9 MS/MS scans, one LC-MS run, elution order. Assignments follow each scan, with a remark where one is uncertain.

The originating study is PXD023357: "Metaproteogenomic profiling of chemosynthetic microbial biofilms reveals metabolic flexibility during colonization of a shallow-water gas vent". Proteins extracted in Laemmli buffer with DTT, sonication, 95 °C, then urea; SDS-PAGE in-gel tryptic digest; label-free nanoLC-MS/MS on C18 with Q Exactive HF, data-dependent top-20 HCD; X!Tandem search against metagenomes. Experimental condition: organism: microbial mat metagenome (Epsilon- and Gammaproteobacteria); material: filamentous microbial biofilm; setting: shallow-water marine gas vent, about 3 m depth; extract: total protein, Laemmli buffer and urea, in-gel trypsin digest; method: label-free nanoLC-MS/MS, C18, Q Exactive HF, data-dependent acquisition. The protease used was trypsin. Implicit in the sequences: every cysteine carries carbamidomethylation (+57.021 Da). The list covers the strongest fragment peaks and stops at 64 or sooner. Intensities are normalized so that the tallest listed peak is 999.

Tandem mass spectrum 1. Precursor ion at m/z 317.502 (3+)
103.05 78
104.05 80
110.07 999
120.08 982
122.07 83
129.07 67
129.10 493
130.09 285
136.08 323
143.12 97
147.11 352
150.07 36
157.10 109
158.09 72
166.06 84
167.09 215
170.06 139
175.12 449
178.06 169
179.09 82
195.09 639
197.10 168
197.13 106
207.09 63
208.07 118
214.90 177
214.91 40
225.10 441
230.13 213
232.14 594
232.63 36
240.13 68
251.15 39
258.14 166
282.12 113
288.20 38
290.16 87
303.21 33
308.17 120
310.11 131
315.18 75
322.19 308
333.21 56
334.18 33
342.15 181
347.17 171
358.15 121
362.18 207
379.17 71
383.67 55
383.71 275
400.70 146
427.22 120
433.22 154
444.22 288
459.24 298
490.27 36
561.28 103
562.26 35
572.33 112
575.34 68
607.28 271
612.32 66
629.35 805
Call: no confident match
Precursor neutral mass: 949.484 Da

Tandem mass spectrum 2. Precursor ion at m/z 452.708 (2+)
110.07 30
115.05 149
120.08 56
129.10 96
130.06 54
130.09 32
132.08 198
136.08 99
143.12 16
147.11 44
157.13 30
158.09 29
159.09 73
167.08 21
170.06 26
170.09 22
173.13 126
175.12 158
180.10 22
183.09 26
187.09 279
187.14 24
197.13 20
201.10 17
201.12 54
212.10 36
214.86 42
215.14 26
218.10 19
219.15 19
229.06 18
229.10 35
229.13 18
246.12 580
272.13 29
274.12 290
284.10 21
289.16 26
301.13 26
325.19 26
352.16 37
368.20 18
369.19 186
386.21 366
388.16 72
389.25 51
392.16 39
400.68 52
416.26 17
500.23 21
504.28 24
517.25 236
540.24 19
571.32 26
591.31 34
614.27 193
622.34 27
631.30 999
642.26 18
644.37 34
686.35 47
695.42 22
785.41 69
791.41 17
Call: SWNMPNR [80%]
Precursor neutral mass: 903.401 Da
Interpreted peaks: 175.12: y(1) | 289.16: y(2) | 386.21: y(3) | 517.25: y(4) | 631.30: y(5) | 274.12: b(2) | 388.16: b(3) | 158.09: y(1)-NH3 | 272.13: y(2)-NH3 | 368.20: y(3)-H2O | 369.19: y(3)-NH3 | 500.23: y(4)-NH3 | 614.27: y(5)-NH3 | 400.68: y(6)-NH3²⁺ | 246.12: a(2) | 212.10: internal PN | 301.13: internal WN | 159.09: immonium W

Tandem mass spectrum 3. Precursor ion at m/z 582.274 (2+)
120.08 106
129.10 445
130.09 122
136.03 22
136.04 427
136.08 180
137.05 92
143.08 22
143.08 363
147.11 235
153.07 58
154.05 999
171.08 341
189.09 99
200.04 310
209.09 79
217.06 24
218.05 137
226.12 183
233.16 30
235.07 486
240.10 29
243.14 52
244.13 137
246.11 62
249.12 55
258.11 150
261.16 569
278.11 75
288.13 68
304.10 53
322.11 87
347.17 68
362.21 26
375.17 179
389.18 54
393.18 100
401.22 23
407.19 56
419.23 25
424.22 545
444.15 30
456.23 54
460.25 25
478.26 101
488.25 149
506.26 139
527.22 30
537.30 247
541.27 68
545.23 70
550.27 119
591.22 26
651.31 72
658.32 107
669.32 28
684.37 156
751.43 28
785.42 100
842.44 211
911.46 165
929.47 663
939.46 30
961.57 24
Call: SM(ox)SGTFLYNK [99%]
Backbone bonds with an ion: 8 of 9; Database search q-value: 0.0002; Precursor neutral mass: 1162.533 Da; Order not shown by the fragments: S1-M2
Interpreted peaks: 147.11: y(1) | 261.16: y(2) | 424.22: y(3) | 537.30: y(4) | 684.37: y(5) | 785.42: y(6) | 842.44: y(7) | 929.47: y(8) | 235.07: b(2) | 322.11: b(3) | 129.10: y(1)-H2O | 130.09: y(1)-NH3 | 243.14: y(2)-H2O | 244.13: y(2)-NH3 | 407.19: y(3)-NH3 | 911.46: y(8)-H2O | 456.23: y(8)-H2O²⁺ | 171.08: b(2)-CH4SO | 217.06: b(2)-H2O | 258.11: b(3)-CH4SO | 304.10: b(3)-H2O | 550.27: parent-CH4SO²⁺ | 246.11: internal SGT | 249.12: internal TF | 278.11: internal YN | 362.21: internal TFL | 393.18: internal SGTF | 419.23: internal GTFL | 120.08: immonium F | 136.08: immonium Y

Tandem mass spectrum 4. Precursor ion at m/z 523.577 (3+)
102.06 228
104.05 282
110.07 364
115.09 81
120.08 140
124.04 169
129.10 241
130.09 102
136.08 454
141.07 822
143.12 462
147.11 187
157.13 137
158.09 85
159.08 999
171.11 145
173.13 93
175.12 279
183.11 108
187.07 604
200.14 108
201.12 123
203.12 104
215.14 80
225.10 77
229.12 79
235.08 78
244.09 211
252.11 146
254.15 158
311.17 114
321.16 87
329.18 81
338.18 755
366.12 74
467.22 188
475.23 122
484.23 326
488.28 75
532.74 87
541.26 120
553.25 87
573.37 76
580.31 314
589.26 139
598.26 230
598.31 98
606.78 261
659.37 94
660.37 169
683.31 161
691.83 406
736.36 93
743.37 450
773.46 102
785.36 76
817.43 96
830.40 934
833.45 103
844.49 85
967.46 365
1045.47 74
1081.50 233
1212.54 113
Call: GEGIMNHSYLEYR [99%]
Backbone bonds with an ion: 11 of 12; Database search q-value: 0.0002; Precursor neutral mass: 1567.709 Da; Order not shown by the fragments: G1-E2
Interpreted peaks: 175.12: y(1) | 338.18: y(2) | 467.22: y(3) | 580.31: y(4) | 743.37: y(5) | 830.40: y(6) | 967.46: y(7) | 484.23: y(7)²⁺ | 1081.50: y(8) | 541.26: y(8)²⁺ | 1212.54: y(9) | 606.78: y(9)²⁺ | 691.83: y(11)²⁺ | 187.07: b(2) | 244.09: b(3) | 158.09: y(1)-NH3 | 321.16: y(2)-NH3 | 475.23: y(7)-H2O²⁺ | 532.74: y(8)-NH3²⁺ | 598.26: y(9)-NH3²⁺ | 683.31: y(11)-NH3²⁺ | 159.08: a(2) | 143.12: internal GI-CO | 171.11: internal GI | 225.10: internal HS | 252.11: internal NH | 102.06: immonium E | 104.05: immonium M | 110.07: immonium H | 136.08: immonium Y

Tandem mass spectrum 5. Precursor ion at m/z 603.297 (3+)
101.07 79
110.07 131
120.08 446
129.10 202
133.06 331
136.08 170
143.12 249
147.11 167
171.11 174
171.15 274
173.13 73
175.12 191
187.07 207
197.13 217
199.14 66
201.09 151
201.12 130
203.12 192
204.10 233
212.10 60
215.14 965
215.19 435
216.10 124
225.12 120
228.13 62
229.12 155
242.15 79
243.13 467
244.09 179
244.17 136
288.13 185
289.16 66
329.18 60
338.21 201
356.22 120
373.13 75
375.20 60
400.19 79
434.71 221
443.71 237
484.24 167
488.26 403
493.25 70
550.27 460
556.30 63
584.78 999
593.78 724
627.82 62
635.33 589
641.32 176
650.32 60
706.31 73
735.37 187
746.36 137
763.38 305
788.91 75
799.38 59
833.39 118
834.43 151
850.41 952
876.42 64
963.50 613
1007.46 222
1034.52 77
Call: RVYHNESVNSIFGTAN [95%]
Backbone bonds with an ion: 9 of 15; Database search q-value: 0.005; Precursor neutral mass: 1806.869 Da; Order not shown by the fragments: R1-H4, N5-E6, F12-T14
Interpreted peaks: 133.06: y(1) | 204.10: y(2) | 556.30: b(4) | 799.38: b(6) | 400.19: b(6)²⁺ | 443.71: b(7)²⁺ | 493.25: b(8)²⁺ | 550.27: b(9)²⁺ | 593.78: b(10)²⁺ | 650.32: b(11)²⁺ | 187.07: y(2)-NH3 | 120.08: b(2)-NH3²⁺ | 434.71: b(7)-H2O²⁺ | 484.24: b(8)-H2O²⁺ | 584.78: b(10)-H2O²⁺ | 641.32: b(11)-H2O²⁺ | 110.07: immonium H | 136.08: immonium Y

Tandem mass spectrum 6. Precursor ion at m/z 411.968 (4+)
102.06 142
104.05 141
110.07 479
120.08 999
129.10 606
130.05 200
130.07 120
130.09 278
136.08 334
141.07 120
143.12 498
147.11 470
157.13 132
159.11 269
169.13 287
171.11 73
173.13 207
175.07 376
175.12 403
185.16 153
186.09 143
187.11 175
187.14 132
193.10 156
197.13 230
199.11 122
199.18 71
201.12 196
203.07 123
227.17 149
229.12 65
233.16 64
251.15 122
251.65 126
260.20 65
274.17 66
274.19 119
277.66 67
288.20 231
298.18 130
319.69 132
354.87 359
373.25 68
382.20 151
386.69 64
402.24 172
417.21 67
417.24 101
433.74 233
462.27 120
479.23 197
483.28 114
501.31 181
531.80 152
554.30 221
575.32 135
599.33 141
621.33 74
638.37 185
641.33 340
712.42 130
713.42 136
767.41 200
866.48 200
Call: AKDLFLANMSHEIR [99%]
Backbone bonds with an ion: 8 of 13; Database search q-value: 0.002; Precursor neutral mass: 1643.843 Da; Order not shown by the fragments: A1-F5, A7-N8
Interpreted peaks: 175.12: y(1) | 288.20: y(2) | 417.24: y(3) | 554.30: y(4) | 277.66: y(4)²⁺ | 641.33: y(5) | 386.69: y(6)²⁺ | 479.23: y(8)²⁺ | 575.32: b(5) | 102.06: immonium E | 104.05: immonium M | 110.07: immonium H | 120.08: immonium F

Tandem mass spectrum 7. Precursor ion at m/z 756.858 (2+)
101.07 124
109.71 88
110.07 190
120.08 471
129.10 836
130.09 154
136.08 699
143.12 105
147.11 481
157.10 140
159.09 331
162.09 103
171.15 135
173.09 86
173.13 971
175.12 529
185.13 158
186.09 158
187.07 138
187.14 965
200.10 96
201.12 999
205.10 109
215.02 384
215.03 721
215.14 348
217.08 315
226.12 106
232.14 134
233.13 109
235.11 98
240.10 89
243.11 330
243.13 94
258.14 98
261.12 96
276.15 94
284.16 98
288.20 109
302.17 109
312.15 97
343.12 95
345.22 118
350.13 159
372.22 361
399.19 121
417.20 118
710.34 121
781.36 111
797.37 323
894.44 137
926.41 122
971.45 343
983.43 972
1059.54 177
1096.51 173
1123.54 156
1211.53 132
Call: SLTDLGESFDATEK [99%]
Backbone bonds with an ion: 9 of 13; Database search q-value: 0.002; Precursor neutral mass: 1511.701 Da; Order not shown by the fragments: S1-L2, F9-T12
Interpreted peaks: 147.11: y(1) | 276.15: y(2) | 710.34: y(6) | 797.37: y(7) | 399.19: y(7)²⁺ | 926.41: y(8) | 983.43: y(9) | 1096.51: y(10) | 1211.53: y(11) | 201.12: b(2) | 302.17: b(3) | 417.20: b(4) | 129.10: y(1)-H2O | 130.09: y(1)-NH3 | 258.14: y(2)-H2O | 284.16: b(3)-H2O | 173.13: a(2) | 350.13: internal SFD | 120.08: immonium F

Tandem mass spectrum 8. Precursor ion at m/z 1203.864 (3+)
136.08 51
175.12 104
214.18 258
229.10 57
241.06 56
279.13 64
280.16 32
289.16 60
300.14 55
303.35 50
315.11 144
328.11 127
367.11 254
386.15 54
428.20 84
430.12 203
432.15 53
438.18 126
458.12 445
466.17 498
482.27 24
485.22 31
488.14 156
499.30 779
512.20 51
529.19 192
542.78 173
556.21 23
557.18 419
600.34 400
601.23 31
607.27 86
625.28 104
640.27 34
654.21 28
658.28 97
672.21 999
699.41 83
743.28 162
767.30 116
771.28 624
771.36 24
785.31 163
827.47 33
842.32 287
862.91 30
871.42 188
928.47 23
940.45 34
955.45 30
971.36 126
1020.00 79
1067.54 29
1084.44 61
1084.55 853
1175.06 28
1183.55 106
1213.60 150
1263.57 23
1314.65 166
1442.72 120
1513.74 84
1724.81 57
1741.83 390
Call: no confident match
Precursor neutral mass: 3608.570 Da

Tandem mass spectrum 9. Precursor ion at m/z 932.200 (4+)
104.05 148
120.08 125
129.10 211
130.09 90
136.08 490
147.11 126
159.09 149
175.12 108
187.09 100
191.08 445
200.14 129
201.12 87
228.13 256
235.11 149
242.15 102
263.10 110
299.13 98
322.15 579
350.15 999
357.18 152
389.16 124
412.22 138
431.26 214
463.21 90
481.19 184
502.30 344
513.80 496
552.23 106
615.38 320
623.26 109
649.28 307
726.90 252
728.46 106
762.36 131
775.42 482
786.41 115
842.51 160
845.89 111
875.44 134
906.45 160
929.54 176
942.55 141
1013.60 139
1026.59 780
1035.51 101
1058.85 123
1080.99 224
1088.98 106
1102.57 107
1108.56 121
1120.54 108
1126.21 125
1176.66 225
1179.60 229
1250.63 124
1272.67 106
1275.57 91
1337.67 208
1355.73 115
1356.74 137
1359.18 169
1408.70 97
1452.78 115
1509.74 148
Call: no peptide assigned
Precursor neutral mass: 3724.771 Da